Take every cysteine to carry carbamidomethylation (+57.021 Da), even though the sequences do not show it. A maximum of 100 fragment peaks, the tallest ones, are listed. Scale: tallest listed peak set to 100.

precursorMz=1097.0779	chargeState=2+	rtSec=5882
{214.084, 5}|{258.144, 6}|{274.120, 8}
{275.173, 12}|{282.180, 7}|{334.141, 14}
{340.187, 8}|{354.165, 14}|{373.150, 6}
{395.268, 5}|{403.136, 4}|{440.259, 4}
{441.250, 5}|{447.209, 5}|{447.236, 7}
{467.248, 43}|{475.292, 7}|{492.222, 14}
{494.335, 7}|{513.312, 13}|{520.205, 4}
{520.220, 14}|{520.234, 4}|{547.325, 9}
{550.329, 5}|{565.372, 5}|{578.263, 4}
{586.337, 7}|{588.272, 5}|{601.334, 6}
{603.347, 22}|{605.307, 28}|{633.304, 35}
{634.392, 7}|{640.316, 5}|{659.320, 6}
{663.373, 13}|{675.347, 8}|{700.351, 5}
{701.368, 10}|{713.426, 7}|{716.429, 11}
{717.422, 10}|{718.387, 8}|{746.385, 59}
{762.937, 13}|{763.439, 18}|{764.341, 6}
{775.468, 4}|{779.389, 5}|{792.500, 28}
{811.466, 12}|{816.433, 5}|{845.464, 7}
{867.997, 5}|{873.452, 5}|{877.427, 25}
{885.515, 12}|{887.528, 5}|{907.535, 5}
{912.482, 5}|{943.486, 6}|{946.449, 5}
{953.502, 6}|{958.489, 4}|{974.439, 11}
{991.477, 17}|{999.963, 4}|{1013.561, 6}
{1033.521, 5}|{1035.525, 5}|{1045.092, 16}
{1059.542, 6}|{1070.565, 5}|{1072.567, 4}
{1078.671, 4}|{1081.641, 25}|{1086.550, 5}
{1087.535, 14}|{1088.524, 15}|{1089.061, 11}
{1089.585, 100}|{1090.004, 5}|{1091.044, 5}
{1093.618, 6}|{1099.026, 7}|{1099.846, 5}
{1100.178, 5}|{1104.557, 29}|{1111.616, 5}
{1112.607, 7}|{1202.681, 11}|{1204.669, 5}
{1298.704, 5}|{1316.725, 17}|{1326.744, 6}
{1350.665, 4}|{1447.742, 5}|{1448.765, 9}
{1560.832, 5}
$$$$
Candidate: FADWLLMNIPFEIQTVQK
P(correct): 99%
Close rivals: none in contention
Monoisotopic mass: 2192.1340 Da; Precursor mass error: +3.3 ppm; Backbone bonds with an ion: 12 of 17
Peak labels: 1089.59 y9, 746.39 b6, 633.30 b5, 1104.56 b9, 605.31 a5, 877.43 b7, 603.35 y5, 991.48 b8, 1316.73 y11, 520.22 b4, 1087.54 b9-NH3, 492.22 a4, 334.14 b3, 275.17 y2, 1202.68 y10, 974.44 b8-NH3, 716.43 y6, 475.29 y4, 845.46 y7, 258.14 y2-NH3, 373.15 int. ADW, 1298.70 y11-H2O, 1560.83 y13, 1086.55 b9-H2O, 1447.74 y12, 1072.57 y9-NH3

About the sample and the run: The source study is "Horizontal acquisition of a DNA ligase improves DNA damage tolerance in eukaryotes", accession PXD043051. Organism(s): Adineta vaga. Sample details: material: whole animal soluble protein extract. Protease: trypsin. These spectra were measured on timsTOF Pro.